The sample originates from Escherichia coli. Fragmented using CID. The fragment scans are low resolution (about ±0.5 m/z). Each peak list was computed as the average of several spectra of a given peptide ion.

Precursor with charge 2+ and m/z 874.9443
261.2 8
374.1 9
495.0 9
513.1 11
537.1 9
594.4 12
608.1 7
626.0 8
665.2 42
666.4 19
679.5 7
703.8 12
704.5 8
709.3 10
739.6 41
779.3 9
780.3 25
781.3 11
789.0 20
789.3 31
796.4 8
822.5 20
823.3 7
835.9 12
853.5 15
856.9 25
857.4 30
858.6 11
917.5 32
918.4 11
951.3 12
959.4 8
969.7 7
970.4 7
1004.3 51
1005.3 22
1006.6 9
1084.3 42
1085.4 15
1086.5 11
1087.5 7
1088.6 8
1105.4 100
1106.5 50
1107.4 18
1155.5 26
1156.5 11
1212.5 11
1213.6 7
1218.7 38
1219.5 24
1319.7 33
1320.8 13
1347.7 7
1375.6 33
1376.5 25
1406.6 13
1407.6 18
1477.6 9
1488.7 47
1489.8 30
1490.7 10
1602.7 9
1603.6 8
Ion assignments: {"261.2": "y2", "374.1": "y3", "537.1": "y4", "594.4": "y5", "665.2": "y6", "780.3": "y7", "917.5": "y8", "1004.3": "y9", "1105.4": "y10", "1218.7": "y11", "1319.7": "y12", "1406.6": "y13", "703.8": "y13++", "1477.6": "y14", "739.6": "y14++", "789.3": "y15++", "969.7": "b10", "1084.3": "b11", "1155.5": "b12", "1212.5": "b13", "1375.6": "b14", "1488.7": "b15", "1602.7": "b16", "513.1": "b6-H2O", "951.3": "b10-H2O", "679.5": "b14-H2O++", "1347.7": "a14", "781.3": "y7 M+1", "918.4": "y8 M+1", "1005.3": "y9 M+1", "1085.4": "b11 M+1", "1106.5": "y10 M+1", "1156.5": "b12 M+1", "1213.6": "b13 M+1", "1219.5": "y11 M+1", "1320.8": "y12 M+1", "1376.5": "b14 M+1", "1489.8": "b15 M+1", "1603.6": "b16 M+1"}
Proposed sequence: TAVASTITSHDAGYINK
Reliability: high
Competing matches: n/a
Formula: C75H121N21O27 | Theoretical neutral mass: 1747.8741 Da | Matched intensity: 74% | Protein: Formate acetyltransferase 1 (pflB, P09373) | Protein positions: 76-92 | Species: Escherichia coli | Stretches of unproven order: T1-A2